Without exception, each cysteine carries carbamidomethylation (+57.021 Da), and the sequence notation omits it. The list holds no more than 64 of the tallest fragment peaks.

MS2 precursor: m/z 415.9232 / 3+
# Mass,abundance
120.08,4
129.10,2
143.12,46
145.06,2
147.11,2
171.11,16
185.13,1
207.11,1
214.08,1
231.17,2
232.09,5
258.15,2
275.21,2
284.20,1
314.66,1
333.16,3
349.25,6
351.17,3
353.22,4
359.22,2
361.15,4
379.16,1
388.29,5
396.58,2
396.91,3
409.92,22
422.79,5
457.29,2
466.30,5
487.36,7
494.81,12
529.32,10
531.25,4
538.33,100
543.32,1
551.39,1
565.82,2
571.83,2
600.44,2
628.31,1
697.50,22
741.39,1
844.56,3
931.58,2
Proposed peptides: {"GLSGSFPLVLKK": 0.99}
Modified residues: none
Chemical formula: C59H100N14O15
Calculated monoisotopic mass: 1244.7493 Da
Explained intensity: 91%
Order taken from the database: none
Labelled peaks: 538.33 [y10++]; 143.12 [a2]; 697.50 [y6]; 409.92 [prec-H2O+++]; 171.11 [b2]; 494.81 [y9++]; 529.32 [y10-H2O++]; 487.36 [y4]; 349.25 [y6++]; 466.30 [y8++]; 388.29 [y3]; 422.79 [y7++]; 232.09 [int(SGS)]; 531.25 [b6-H2O]; 120.08 [imm(F)]; 844.56 [y7]; 396.91 [y11+++]; 600.44 [y5]; 275.21 [y2]; 147.11 [y1]; 258.15 [b3]; 145.06 [int(SG)]; 129.10 [y1-H2O]; 359.22 [y10+++]; 457.29 [y8-H2O++]; 628.31 [b7-H2O]; 214.08 [int(SGS-H2O)]; 741.39 [b8-H2O]; 379.16 [int(SGSF)]; 551.39 [int(PLVLK)]

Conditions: Sample details: run type: standard. For these spectra the fragmentation method was HCD. No biological sample was used; the peptides were synthesised.